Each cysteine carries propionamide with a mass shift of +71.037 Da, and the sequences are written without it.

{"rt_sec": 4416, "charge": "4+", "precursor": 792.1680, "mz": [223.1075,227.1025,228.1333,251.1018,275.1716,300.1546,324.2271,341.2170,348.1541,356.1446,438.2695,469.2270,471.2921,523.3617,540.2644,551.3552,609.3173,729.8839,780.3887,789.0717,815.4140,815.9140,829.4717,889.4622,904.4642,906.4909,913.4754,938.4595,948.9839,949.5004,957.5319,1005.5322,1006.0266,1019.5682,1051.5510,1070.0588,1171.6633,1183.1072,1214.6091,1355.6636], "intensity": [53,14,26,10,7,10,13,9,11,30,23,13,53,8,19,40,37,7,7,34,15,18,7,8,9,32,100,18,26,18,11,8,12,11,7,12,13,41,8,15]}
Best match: SYPILNIPEELAPVATDKYLGGTHDPVQK [0.90]
Modifications: none
Theoretical neutral mass: 3164.6394 Da
Mass error: +1.1 ppm
Explained intensity: 82%
Bonds covered: 13 of 28
Order not fixed by the main ion series: S1-Y2, I4-I7, P8-E9, P13-V14, A15-K18, G21-D25, P26-V27, Q28-K29
Fragment ions: 275.1716 y(2); 471.2921 y(4); 938.4595 y(9); 1051.5510 y(10); 1214.6091 y(11); 815.4140 y(15)++; 913.4754 y(17)++; 609.3173 y(17)+++; 948.9839 y(18)++; 1005.5322 y(19)++; 1070.0588 y(20)++; 1183.1072 y(22)++; 789.0717 y(22)+++; 251.1018 b(2); 348.1541 b(3); 904.4642 y(17)-H2O++; 223.1075 a(2); 227.1025 internal-PE; 228.1333 internal-LN; 324.2271 internal-PIL; 341.2170 internal-ILN; 356.1446 internal-PEE; 438.2695 internal-PILN; 469.2270 internal-IPEE; 540.2644 internal-PEELA; 551.3552 internal-PILNI; 815.9140 y(15)++ isotope; 1006.0266 y(19)++ isotope
Probable co-eluting peptide: GIELTLQIQDAVGVK, charge 2, m/z 792.45; its peaks: 300.1546 b(3); 829.4717 y(8); 957.5319 y(9); 1171.6633 y(11)

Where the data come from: The biological source of the sample is Bos taurus. Sample details: strain: German Holstein; material: kidney cortex and medulla; medium: total mixed ration, 15% crude protein. The digesting enzyme was trypsin. Mass spectrometer: Q Exactive HF.